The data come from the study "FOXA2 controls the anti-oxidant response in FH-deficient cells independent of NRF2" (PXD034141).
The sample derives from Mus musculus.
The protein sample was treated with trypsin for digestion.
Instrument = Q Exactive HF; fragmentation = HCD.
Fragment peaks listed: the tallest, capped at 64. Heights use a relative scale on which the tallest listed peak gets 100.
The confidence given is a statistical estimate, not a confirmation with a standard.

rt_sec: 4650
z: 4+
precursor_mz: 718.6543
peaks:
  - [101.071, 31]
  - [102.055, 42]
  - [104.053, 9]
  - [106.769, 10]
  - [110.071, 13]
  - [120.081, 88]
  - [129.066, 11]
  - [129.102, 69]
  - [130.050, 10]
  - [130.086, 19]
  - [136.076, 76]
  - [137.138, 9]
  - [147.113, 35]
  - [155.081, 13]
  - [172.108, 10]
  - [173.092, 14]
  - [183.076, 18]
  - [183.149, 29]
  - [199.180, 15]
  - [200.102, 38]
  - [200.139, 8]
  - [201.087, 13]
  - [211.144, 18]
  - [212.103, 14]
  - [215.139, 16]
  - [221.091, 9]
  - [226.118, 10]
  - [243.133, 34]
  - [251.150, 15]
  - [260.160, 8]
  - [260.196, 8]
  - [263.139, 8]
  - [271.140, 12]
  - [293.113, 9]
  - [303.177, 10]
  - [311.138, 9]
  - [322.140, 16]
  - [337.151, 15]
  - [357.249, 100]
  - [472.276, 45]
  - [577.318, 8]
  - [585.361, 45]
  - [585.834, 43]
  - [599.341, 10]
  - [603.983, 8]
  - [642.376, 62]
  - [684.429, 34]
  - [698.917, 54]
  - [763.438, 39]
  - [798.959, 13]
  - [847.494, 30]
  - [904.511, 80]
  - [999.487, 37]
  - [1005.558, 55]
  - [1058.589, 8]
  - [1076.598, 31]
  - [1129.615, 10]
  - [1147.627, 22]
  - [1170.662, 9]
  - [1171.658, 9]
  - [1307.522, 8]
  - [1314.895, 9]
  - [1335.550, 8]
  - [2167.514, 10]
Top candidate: KGIIRPGTAFELLEAQAATGYVIDPIK
Estimated confidence: 99%
PTMs: none
Formula: C132H215N33O38
Calculated mass: 2870.5906 Da
Precursor error: -0.9 ppm
Bonds covered: 16 of 26
Taxon: Mus musculus
Neutral mass: 2870.588 Da
Order not fixed by the main ion series: K1-E11
Interpreted peaks:
101.071  imm Q
102.055  imm E
120.081  imm F
129.102  y1-H2O
130.086  y1-NH3
136.076  imm Y
147.113  y1
155.081  int(PG)
172.108  int(AQ-CO)
173.092  int(TA)
183.076  int(EA-H2O)
183.149  int(PI-CO)
200.102  int(AQ)
201.087  int(EA)
211.144  int(PI)
215.139  int(EL-CO)
221.091  int(GY)
243.133  int(EL)
260.196  y2
263.139  int(YV)
271.140  int(AQA)
322.140  int(TGY)
357.249  y3
472.276  y4
577.318  b11-NH3^2+
585.361  y5
585.834  b11^2+
599.341  b17^3+
642.376  b12^2+
684.429  y6
698.917  b13^2+
763.438  b14^2+
798.959  b15^2+
847.494  y7
904.511  y8
1005.558  y9
1058.589  y10-H2O
1076.598  y10
1129.615  y11-H2O
1147.627  y11
1170.662  b11
1171.658  b11 13C